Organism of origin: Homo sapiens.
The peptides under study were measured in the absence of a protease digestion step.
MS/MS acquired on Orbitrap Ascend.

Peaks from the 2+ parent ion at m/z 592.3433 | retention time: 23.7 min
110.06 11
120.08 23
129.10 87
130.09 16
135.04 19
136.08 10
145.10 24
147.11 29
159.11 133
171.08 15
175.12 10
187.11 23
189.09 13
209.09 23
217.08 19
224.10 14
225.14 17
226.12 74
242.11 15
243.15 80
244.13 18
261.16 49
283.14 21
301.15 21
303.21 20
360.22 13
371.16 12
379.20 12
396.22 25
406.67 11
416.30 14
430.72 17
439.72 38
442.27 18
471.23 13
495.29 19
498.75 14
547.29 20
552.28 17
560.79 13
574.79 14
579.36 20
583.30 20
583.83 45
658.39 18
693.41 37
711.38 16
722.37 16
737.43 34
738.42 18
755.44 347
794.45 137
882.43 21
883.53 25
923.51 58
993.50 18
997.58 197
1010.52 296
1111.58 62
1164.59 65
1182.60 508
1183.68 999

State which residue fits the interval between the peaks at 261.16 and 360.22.
The match is valine (V): gap 99.06, residue mass 99.07.

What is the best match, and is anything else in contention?
SVNKPGQLVNK (almost certain, 99%)

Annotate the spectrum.
1183.68: precursor
755.44: y7
997.58: y9
159.11: a2
129.10: y1-H2O
243.15: y2-H2O
261.16: y2
583.83: precursor-NH3²⁺
147.11: y1
883.53: y8
396.22: int PGQL
187.11: b2
283.14: b3-H2O
301.15: b3
495.29: int PGQLV
244.13: y2-NH3
738.42: y7-NH3
442.27: y8²⁺
658.39: y6
130.09: y1-NH3
711.38: b7
360.22: y3
Likely co-fragmented peptide: ATSETNYIRK (2+), giving y2 303.21, y3 416.30, y4 579.36, y5 693.41, y6 794.45, y8 1010.52, y9 1111.58